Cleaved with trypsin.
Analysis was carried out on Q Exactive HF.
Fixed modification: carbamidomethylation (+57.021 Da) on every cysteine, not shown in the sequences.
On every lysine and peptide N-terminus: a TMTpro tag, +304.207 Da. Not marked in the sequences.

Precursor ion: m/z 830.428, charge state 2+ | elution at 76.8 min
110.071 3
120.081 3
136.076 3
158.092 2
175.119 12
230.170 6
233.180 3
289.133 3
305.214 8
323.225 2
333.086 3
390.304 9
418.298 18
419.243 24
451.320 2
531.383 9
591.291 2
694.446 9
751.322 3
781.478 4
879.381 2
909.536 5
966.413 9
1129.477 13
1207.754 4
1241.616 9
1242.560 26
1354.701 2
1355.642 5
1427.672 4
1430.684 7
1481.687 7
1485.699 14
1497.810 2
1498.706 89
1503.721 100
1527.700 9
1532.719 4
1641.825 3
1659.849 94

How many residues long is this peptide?
Its length is 11 residues.

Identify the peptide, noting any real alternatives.
ILYSQCGDLMR
Assignment confidence: near certain
Alternatives: none

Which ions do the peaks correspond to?
136.076 [imm. Y]; 158.092 [y1-NH3]; 175.119 [y1]; 289.133 [y2-NH3]; 305.214 [cleaved tag]; 333.086 [internal-CGD]; 390.304 [a1]; 418.298 [b1]; 419.243 [y3]; 531.383 [b2]; 591.291 [y5]; 694.446 [b3]; 751.322 [y6]; 781.478 [b4]; 879.381 [y7]; 909.536 [b5]; 966.413 [y8]; 1129.477 [y9]; 1241.616 [b8]; 1242.560 [y10]; 1354.701 [b9]; 1659.849 [precursor]

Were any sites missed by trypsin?
Missed cleavages: none.

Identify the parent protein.
Myosin light chain 6B like 1 (Myl6bl1, D3ZHA7), residues 83 to 93.

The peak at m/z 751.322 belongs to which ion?
m/z 751.322 corresponds to y6, i.e. the last 6 residues (CGDLMR), charge 1+.

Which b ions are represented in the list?
b1, b2, b3, b4, b5, b8 and b9.